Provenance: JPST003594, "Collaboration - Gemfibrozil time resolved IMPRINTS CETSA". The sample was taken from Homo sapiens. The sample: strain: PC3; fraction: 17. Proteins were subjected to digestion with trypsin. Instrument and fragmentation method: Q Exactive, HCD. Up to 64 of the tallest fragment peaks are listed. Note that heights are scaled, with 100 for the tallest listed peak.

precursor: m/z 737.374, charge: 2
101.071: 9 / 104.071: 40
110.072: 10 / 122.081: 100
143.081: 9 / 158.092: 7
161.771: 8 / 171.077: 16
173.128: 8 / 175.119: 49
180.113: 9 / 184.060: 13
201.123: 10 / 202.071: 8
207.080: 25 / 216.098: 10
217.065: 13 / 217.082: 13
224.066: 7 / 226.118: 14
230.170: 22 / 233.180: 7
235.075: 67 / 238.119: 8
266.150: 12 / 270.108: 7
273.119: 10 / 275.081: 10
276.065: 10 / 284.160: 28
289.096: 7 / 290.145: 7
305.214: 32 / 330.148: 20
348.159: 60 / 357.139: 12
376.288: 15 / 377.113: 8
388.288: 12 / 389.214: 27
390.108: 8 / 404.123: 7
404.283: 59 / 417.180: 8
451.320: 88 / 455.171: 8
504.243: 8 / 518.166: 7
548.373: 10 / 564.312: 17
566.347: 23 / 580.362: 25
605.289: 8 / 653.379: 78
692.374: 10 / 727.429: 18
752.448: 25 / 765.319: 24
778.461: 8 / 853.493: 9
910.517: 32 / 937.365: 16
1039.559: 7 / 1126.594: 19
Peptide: M(+15.99)SISEGTVSDK(+304.21)
How sure: almost certain, 99%
Competing matches: none close
Calculated mass: 1472.7353 Da
Matched intensity: 43%
Backbone bonds with an ion: 9 of 10
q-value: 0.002
Protein match: Microtubule-associated protein 1B (MAP1B, P46821)
Organism: Homo sapiens
Order not fixed by the main ion series: M1-S2
Fragment annotation:
| m/z | ion |
|---|---|
| 451.320 | y(1) +K(+304.21) |
| 566.347 | y(2) +D |
| 653.379 | y(3) +S |
| 752.448 | y(4) +V |
| 853.493 | y(5) +T |
| 910.517 | y(6) +G |
| 1039.559 | y(7) +E |
| 1126.594 | y(8) +S |
| 235.075 | b(2) +M(+15.99)S |
| 348.159 | b(3) +I |
| 171.077 | b(2)-CH4SO |
| 217.065 | b(2)-H2O |
| 284.160 | b(3)-CH4SO |
| 330.148 | b(3)-H2O |
| 417.180 | b(4)-H2O |
| 207.080 | a(2) |
| 305.214 | whole tag |